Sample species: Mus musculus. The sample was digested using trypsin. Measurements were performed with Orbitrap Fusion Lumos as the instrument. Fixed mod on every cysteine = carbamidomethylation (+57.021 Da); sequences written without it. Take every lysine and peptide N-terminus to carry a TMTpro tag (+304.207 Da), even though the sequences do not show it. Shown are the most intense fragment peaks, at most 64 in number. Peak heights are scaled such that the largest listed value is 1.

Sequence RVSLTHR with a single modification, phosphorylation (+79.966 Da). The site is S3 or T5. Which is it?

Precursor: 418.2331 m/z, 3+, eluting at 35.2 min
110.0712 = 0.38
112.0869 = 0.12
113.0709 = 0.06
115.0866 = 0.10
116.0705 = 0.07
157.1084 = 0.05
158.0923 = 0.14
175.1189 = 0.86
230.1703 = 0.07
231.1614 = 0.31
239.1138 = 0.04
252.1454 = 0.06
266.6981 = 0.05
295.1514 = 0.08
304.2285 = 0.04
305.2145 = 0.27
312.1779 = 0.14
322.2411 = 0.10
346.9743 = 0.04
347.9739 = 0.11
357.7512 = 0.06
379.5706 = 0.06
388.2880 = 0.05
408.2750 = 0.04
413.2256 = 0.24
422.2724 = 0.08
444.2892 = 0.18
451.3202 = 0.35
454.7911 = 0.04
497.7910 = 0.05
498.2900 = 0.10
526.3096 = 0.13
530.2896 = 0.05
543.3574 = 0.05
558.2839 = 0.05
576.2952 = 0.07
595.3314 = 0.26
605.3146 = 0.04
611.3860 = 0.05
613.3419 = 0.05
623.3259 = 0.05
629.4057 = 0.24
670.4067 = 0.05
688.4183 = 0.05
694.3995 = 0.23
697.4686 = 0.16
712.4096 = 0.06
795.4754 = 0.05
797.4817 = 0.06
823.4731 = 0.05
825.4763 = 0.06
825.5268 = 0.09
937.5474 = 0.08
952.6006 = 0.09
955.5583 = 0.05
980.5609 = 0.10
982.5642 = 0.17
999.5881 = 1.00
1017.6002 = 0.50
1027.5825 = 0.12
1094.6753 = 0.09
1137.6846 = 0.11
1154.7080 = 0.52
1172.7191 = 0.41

Answer: S3 (RVS(ph)LTHR). For y3 at 413.2256 and y4 at 526.3096, S3 gives a match and placement on T5 gives none.

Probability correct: 0.99
Annotation: 110.07 [imm. H] | 112.09 [imm. R-NH3] | 157.11 [y1-H2O] | 158.09 [y1-NH3] | 175.12 [y1] | 231.16 [b1^2+] | 295.15 [y2-NH3] | 305.21 [tag ion] | 312.18 [y2] | 413.23 [y3] | 422.27 [b5-H3PO4^2+] | 526.31 [y4] | 543.36 [b2-NH3] | 595.33 [y5-H3PO4] | 629.41 [b3-H3PO4] | 694.40 [y6-H3PO4]